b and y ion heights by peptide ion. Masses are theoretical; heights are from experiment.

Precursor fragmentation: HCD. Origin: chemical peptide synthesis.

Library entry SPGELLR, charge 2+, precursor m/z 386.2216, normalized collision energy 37
175.119 35 y1
185.092 8 b2
242.114 3 b3
288.203 8 y2
342.706 9 y6^2+
371.156 1 b4
401.287 22 y3
530.330 14 y4
587.351 100 y5
597.324 1 b6
684.404 5 y6

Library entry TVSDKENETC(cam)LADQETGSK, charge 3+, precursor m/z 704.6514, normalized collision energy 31
147.113 8 y1
201.123 57 b2
234.145 8 y2
288.155 3 b3
291.166 15 y3
392.214 23 y4
474.735 3 y9^2+
521.257 13 y5
582.745 4 b10^2+
605.274 5 y11^2+
649.315 24 y6
660.320 5 b6
764.342 63 y7
774.363 5 b7
835.379 100 y8
855.386 12 y15^2+
903.405 10 b8
948.463 45 y9
956.415 62 y17^2+
1004.453 10 b9
1108.494 24 y10
1164.484 10 b10
1209.542 12 y11
1338.584 4 y12

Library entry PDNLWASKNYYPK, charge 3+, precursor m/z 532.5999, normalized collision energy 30
147.113 22 y1
213.087 22 b2
244.166 100 y2
327.130 31 b3
342.671 1 y5^2+
406.719 8 y6^2+
407.229 17 y3
440.214 29 b4
450.235 13 y7^2+
485.753 11 y8^2+
513.754 8 b9^2+
570.292 14 y4
578.793 31 y9^2+
595.285 9 b10^2+
626.293 13 b5
635.335 11 y10^2+
676.817 3 b11^2+
684.335 35 y5
692.356 25 y11^2+
697.330 15 b6
725.344 2 b12^2+
749.870 65 y12^2+
784.362 4 b7
812.430 11 y6
899.462 30 y7
912.457 5 b8
970.499 26 y8
1026.500 5 b9
1156.579 12 y9
1189.564 5 b10

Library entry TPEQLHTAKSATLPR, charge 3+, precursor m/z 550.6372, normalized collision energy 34
175.119 18 y1
199.108 30 b2
272.172 17 y2
328.150 5 b3
353.680 11 b6^2+
385.256 8 y3
386.737 12 y7^2+
404.203 3 b7^2+
422.256 5 y8^2+
439.722 1 b8^2+
456.209 4 b4
472.780 13 y9^2+
486.303 28 y4
503.769 4 b9^2+
541.309 33 y10^2+
547.285 3 b10^2+
557.341 32 y5
569.293 5 b5
582.804 2 b11^2+
597.851 17 y11^2+
644.373 100 y6
661.881 23 y12^2+
706.352 6 b6
726.402 57 y13^2+
772.468 28 y7
774.928 28 y14^2+
807.400 2 b7
843.505 21 y8
878.437 2 b8
944.552 24 y9
1081.611 10 y10
1194.695 3 y11

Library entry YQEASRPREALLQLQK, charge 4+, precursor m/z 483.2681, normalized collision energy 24
147.113 7 y1
258.661 1 y4^2+
275.171 1 y2
292.129 11 b2
315.203 1 y5^2+
388.255 5 y3
421.172 1 b3
434.558 2 b11^3+
472.253 3 b12^3+
503.967 7 y13^3+
514.939 5 b13^3+
516.314 5 y4
546.981 100 y14^3+
589.667 84 y15^3+
595.320 4 b15^3+
598.362 1 y10^2+
629.398 1 y5
651.333 13 b11^2+
707.875 7 b12^2+
771.905 7 b13^2+
828.447 2 b14^2+

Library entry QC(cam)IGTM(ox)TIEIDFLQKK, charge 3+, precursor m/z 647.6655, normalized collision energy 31
147.113 12 y1
275.208 20 y2
289.096 14 b2
332.213 10 y5^2+
402.181 3 b3
403.266 12 y3
446.269 10 y7^2+
510.790 10 y8^2+
516.350 14 y4
617.856 11 y10^2+
663.419 27 y5
691.373 14 y11^2+
741.897 13 y12^2+
770.408 57 y13^2+
778.446 52 y6
808.333 9 b7
826.950 25 y14^2+
891.530 50 y7
1020.572 100 y8
1133.656 17 y9
1234.704 12 y10

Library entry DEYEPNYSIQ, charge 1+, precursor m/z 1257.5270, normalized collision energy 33
147.076 38 y1
245.077 74 b2
260.160 33 y2
408.140 50 b3
510.256 21 y4
537.183 22 b4
721.352 100 y6
748.278 5 b6
911.342 18 b7
998.374 5 b8